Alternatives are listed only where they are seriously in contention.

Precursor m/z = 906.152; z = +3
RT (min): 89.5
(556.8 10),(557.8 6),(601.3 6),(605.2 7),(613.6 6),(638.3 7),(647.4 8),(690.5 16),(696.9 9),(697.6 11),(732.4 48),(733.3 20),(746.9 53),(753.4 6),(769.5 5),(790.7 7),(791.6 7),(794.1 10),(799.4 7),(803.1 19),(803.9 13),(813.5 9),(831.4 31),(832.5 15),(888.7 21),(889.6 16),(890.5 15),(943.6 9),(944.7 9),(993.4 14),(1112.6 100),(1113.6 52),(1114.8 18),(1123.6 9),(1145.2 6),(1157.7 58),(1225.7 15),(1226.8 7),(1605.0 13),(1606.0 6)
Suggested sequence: LALAHTGQPFQEVVIPLAVPDTEDR
Posterior probability: 0.90
Close rivals: none
Modifications: none
Bonds covered: 5 of 24
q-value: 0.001
From protein: Glutathione S-transferase domain protein (MXAN_0874, Q1DDY8)
Cleavage: one end was not made by the enzyme
Assignments:
556.8  y10++
613.6  y11++
638.3  b12-H2O++
696.9  b13++
732.4  y6
733.3  y6 13C
746.9  b14++
794.1  b15-H2O++
803.1  b15++
813.5  y7-H2O
831.4  y7
832.5  y7 13C
943.6  b18++
993.4  b19++
1112.6  y10
1113.6  y10 13C
1225.7  y11
1226.8  y11 13C
1605.0  b15
1606.0  b15 13C

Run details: Species: Myxococcus xanthus DK 1622. Peptides were generated by digestion with trypsin. Spectra were recorded on LTQ Orbitrap Velos using CID fragmentation. Fragment m/z values are accurate only to about 0.5.